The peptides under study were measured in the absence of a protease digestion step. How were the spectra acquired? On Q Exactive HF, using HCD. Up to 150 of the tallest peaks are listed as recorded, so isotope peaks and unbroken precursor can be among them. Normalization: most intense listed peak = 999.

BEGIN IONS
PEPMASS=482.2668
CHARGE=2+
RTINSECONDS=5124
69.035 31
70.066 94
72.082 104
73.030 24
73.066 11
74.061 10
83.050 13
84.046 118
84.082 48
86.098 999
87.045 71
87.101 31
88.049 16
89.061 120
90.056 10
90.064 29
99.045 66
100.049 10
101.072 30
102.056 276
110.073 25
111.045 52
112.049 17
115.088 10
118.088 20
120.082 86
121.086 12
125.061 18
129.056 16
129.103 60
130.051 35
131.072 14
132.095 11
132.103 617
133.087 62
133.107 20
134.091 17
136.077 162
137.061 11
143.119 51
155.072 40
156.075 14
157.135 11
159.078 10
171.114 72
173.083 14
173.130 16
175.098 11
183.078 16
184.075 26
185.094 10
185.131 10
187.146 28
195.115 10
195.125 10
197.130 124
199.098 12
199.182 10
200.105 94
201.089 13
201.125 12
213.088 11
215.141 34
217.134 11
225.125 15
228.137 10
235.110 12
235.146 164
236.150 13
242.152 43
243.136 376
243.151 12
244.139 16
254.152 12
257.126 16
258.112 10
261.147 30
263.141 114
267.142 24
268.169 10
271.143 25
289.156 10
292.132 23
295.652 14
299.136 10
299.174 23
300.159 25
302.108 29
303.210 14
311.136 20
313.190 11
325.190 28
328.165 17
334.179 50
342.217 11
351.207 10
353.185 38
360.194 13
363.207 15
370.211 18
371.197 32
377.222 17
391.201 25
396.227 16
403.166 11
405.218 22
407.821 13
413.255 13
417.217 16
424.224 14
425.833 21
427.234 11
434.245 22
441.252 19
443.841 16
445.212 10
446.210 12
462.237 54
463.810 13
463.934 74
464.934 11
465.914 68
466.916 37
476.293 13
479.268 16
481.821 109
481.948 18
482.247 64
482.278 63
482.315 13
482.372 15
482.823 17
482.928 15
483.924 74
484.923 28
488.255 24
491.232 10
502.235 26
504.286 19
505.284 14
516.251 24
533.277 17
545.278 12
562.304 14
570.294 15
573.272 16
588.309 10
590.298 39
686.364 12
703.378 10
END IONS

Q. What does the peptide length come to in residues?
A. 9 residues.

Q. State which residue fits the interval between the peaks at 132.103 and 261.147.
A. The match is glutamate (E): gap 129.044, residue mass 129.043.

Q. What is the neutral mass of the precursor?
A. 962.519 Da, found by subtracting 1.00728 from the m/z and multiplying the difference by 2.

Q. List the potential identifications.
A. YVAQAGLEL (prob. 99%)

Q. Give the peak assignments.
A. imm V 72.082, imm E-H2O 84.046, imm L/I 86.098, imm L/I isotope 87.101, imm Q 101.072, imm E 102.056, y1 132.103, y1 isotope 133.107, imm Y 136.077, int(VA-CO) 143.119, int(VA) 171.114, int(AQ) 200.105, a2 235.146, a2 isotope 236.150, int(AGL) 242.152, y2-H2O 243.136, int(AGL) isotope 243.151, y2-H2O isotope 244.139, int(QAG) 257.126, y2 261.147, b2 263.141, int(AQA) 271.143, int(VAQ) 299.174, int(GLE) 300.159, int(AQAG) 328.165, b3 334.179, int(VAQA) 370.211, int(AGLE) 371.197, a4 434.245, b4-NH3 445.212, b4 462.237, a5 505.284, b5-NH3 516.251, b5 533.277, a6 562.304, b6-NH3 573.272, b6 590.298, b7-NH3 686.364, b7 703.378

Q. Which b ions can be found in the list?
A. b2, b3, b4, b5, b6 and b7.

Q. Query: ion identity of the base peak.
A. You are looking at imm L/I at m/z 86.098, which corresponds to the immonium ion of leucine or isoleucine.